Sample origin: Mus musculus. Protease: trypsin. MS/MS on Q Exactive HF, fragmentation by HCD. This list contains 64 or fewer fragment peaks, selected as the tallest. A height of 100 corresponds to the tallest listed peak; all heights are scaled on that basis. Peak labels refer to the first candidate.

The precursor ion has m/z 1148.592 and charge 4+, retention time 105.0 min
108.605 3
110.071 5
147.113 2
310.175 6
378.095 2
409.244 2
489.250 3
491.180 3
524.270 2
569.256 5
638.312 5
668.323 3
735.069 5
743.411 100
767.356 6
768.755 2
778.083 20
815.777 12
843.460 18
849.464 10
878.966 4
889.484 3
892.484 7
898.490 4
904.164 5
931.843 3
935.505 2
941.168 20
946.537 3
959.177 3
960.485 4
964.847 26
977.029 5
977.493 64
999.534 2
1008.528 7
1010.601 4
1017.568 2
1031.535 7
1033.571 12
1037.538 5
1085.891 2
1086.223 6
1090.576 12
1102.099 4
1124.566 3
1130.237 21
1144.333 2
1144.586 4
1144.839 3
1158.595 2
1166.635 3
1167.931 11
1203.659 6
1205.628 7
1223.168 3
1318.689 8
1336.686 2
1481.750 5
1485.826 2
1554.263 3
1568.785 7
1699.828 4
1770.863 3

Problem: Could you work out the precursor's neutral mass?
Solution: Neutral mass = 4 × (m/z − 1.00728) = 4590.339 Da.

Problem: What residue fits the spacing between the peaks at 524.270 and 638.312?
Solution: Difference 114.042, in line with asparagine (N) (residue mass 114.043).

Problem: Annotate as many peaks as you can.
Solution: y1 +K = 147.113; y2 +Y = 310.175; y3 +V = 409.244; y4 +D = 524.270; y5 +N = 638.312; y6 +E = 767.356; y8 +PI = 977.493; y8^2 = 489.250; y9 +L = 1090.576; y10 +L = 1203.659; y11 +D = 1318.689; y12 +Y = 1481.750; y13 +S = 1568.785; y14 +M = 1699.828; y15 +A = 1770.863; b9 = 1010.601; b13 = 1485.826; b13^2 = 743.411; b16^2 +PSS = 878.966; b18^2 +PV = 977.029; b19^2 +L = 1033.571; b20^2 +H = 1102.099; b20^3 = 735.069; b21^3 +E = 778.083; b22^2 +L = 1223.168; b22^3 = 815.777; b23^3 +T = 849.464; b24^3 +F = 898.490; b25^3 +Q = 941.168; b26^3 +A = 964.847; b27^3 +M = 1008.528; b28^3 +S = 1037.538; b30^3 +YD = 1130.237; b31^3 +L = 1167.931; b32^3 +L = 1205.628; prec-NH3^4 = 1144.333; PIEND internal = 569.256; PIENDV internal = 668.323; imm. H = 110.071; prec-NH3^4+i = 1144.586; prec-NH3^4+2i = 1144.839

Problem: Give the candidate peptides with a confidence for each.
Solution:
- ARSQLLILDRGFDPSSPVLHELTFQAMSYDLLPIENDVYK (prob. 99%)

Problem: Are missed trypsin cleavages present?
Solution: 2, C-terminal to R2 and R10.

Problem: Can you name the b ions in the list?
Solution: b9, b13, b16, b18, b19, b20, b21, b22, b23, b24, b25, b26, b27, b28, b30, b31 and b32.

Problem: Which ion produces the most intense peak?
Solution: The ion observed at m/z 743.411 is b13^2. It represents the first 13 residues (ARSQLLILDRGFD), charge 2+.

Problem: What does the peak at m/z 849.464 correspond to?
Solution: mz=849.464; ion=b23^3; description=the first 23 residues (ARSQLLILDRGFDPSSPVLHELT), charge 3+